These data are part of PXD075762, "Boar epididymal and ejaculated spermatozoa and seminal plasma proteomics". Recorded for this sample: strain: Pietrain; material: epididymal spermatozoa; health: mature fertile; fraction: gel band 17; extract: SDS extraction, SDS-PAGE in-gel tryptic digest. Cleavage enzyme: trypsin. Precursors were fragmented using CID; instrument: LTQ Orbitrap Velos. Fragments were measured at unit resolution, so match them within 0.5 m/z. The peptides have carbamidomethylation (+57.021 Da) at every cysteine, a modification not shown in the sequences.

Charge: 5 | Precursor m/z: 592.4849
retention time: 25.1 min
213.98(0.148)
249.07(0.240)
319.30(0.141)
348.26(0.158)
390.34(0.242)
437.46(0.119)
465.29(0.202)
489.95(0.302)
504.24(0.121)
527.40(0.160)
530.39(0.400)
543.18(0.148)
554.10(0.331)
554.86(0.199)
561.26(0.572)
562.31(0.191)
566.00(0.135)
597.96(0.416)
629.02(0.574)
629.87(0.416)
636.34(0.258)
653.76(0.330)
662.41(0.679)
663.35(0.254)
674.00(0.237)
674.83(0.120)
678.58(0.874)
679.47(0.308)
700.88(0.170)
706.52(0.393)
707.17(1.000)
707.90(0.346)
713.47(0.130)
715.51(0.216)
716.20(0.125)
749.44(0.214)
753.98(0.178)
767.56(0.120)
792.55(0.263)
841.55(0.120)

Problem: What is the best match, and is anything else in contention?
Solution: TM(ox)VVHEKPDDLGRGGNEESTKTGNAGSR
Reliability: 99%

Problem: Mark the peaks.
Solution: 249.07 is b2+, 319.30 is y3+, 348.26 is b3+, 390.34 is y4+, 489.95 is y10++, 504.24 is y5+, 527.40 is b9++, 561.26 is y6+, 562.31 is y6+ isotope, 597.96 is y18+++, 636.34 is y19+++, 662.41 is y7+, 663.35 is y7+ isotope, 713.47 is b6+, 767.56 is b14-H2O++, 792.55 is y23+++, 841.55 is b7+